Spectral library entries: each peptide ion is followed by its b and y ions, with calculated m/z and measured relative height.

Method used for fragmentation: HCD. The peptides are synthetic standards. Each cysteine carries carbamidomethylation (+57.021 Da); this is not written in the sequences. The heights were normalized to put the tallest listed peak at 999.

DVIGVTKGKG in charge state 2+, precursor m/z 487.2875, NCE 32
204.134	30	y2+
215.103	500	b2+
261.156	100	y3+
295.187	30	y6++
323.698	80	y7++
328.187	40	b3+
357.213	10	b7++
380.240	330	y8++
385.208	80	b4+
389.251	150	y4+
490.298	280	y5+
589.367	140	y6+
646.388	999	y7+
759.472	460	y8+

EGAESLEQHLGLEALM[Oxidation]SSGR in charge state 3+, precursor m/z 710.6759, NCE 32
175.119	110	y1+
187.071	529	b2+
232.140	110	y2+
258.108	440	b3+
277.124	110	y5++
319.172	200	y3+
333.666	210	y6++
369.184	50	y7++
387.151	100	b4+
406.204	739	y4+
490.247	230	y9++
553.240	829	y5+
575.300	30	y11++
587.267	40	b6+
643.830	549	y12++
666.324	529	y6+
697.333	60	b13++
707.859	160	y13++
737.361	679	y7+
772.380	430	y14++
789.394	50	b15++
828.922	470	y15++
866.404	559	y8+
872.438	999	y16++
936.960	330	y17++
979.488	170	y9+
1000.989	140	y19++
1036.509	999	y10+
1149.593	440	y11+
1286.652	140	y12+
1414.711	30	y13+

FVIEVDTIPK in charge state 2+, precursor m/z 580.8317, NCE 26
244.166	220	y2+
247.144	559	b2+
357.250	20	y3+
360.228	60	b3+
457.763	170	y8++
489.271	50	b4+
507.298	10	y9++
573.324	90	y5+
672.393	250	y6+
801.435	420	y7+
804.414	20	b7+
914.519	999	y8+
1013.588	50	y9+

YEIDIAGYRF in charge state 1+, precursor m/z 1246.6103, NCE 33
293.113	180	b2+
521.224	270	b4+
542.272	40	y4+
613.309	80	y5+
705.345	40	b6+
726.393	999	y6+
762.367	30	b7+
841.420	60	y7+
954.504	250	y8+
1081.531	80	b9+

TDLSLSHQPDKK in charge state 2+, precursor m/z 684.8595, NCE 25
147.113	400	y1+
217.082	130	b2+
275.208	709	y2+
330.166	70	b3+
390.235	30	y3+
417.198	120	b4+
476.764	30	y8++
487.287	440	y4+
520.280	240	y9++
530.282	50	b5+
576.822	999	y10++
611.807	320	b11++
615.346	120	y5+
617.314	30	b6+
634.336	60	y11++
752.405	200	y6+
754.373	100	b7+
839.437	350	y7+
882.432	450	b8+
952.521	150	y8+
1039.553	250	y9+
1094.511	609	b10+
1152.637	50	y10+
1222.606	260	b11+